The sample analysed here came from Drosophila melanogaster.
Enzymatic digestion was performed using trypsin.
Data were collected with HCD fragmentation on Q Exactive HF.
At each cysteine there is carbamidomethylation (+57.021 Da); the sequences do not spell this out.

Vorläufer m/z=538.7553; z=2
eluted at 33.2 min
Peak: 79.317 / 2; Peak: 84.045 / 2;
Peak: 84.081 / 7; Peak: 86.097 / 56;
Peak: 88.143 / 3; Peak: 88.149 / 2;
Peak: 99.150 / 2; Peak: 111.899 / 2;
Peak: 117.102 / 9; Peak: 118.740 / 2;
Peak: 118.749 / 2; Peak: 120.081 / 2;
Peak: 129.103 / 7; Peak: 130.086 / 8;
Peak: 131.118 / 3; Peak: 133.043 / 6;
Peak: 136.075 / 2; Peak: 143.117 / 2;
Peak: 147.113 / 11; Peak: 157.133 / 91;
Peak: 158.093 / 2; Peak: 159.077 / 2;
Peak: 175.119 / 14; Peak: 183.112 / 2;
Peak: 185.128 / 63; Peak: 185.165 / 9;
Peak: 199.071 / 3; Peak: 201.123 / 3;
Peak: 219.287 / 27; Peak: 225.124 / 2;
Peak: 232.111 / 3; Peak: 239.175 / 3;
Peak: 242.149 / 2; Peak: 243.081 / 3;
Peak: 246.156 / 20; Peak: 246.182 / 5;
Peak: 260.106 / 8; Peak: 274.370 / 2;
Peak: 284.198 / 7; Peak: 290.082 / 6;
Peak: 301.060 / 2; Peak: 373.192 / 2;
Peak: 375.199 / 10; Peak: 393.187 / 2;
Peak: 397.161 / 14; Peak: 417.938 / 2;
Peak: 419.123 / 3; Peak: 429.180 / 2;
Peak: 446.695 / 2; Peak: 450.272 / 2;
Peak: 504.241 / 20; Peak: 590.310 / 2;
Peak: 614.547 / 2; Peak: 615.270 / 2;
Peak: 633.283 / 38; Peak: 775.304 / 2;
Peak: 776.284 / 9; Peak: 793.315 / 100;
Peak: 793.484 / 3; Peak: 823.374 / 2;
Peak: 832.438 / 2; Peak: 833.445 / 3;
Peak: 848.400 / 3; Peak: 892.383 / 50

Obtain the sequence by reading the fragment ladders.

The precursor ion at m/z 538.7553 carries charge 2+, so its neutral mass is 1075.496 Da.

From a start of water plus a proton (19.018), the y ions read from the C-terminal end:
y1 175.119: +156.101 = R
y2 246.156: +71.037 = A
y3 375.199: +129.043 = E
y4 504.241: +129.042 = perhaps E
y5 633.283: +129.042 = E
y6 793.315: +160.032 = C(+57.02)
y7 892.383: +99.068 = V
Final y -> MH+: 184.12 = a gap (could be A + L/I, in either order)

b ladder, starting at 1.007 for a proton, read from the N-terminus:
b2 185.128: +184.121 = a gap (could be A + L/I, in either order)
b3 284.198: +99.070 = V

What the steps support is <184.121>VCE<129.042>EAR; they leave the rest open.

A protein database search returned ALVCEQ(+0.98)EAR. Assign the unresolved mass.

The gap of 184.121 is AL, calculated 184.121.
The gap of 129.042 is Q(+0.98), calculated 129.043.
Its calculated mass is 1075.497 Da, and the precursor gives 1075.496.

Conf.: almost certain
Fragment matches: immonium E-H2O = 84.045; immonium L/I = 86.097; immonium C(cam) = 133.043; a2 = 157.133; y1-NH3 = 158.093; y1 = 175.119; b2 = 185.128; internal-VC-CO = 232.111; y2 = 246.156; internal-VC = 260.106; b3 = 284.198; internal-CE = 290.082; internal-LVC = 373.192; y3 = 375.199; y6²⁺ = 397.161; internal-CEQ(+0.98) = 419.123; y7²⁺ = 446.695; y4 = 504.241; y5-H2O = 615.270; y5 = 633.283; y6-H2O = 775.304; y6-NH3 = 776.284; y6 = 793.315; y7 = 892.383